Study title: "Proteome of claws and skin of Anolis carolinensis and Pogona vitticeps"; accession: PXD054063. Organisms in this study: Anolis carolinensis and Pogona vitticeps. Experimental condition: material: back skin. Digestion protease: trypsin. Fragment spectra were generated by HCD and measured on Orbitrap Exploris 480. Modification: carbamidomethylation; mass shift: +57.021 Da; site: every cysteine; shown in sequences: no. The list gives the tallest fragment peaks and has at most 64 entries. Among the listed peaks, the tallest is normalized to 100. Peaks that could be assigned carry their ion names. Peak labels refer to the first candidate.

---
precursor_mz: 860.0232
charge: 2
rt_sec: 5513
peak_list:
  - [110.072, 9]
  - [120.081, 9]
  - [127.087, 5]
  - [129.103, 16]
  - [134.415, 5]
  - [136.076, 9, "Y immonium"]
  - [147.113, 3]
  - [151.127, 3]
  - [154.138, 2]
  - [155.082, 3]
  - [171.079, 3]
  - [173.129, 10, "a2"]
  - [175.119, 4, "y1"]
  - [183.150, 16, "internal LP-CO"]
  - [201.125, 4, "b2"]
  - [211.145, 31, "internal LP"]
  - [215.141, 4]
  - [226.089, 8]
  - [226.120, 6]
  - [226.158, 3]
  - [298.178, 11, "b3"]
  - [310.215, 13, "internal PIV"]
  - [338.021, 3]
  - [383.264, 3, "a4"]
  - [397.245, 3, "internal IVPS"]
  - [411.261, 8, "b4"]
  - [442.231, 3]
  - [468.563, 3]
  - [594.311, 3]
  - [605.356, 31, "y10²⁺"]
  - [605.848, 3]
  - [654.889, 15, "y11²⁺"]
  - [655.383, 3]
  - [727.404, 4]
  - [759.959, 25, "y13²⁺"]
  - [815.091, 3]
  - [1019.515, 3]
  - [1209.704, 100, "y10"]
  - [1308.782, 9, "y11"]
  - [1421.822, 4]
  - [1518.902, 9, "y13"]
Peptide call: SLPIVPSGIKYLYLR - 90%
Modifications: none; Molecular formula: C83H135N19O20; Precursor error: +10.9 ppm; Bond coverage: 5 of 14; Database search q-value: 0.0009; Residues the ladder does not order: S1-L2, P6-L14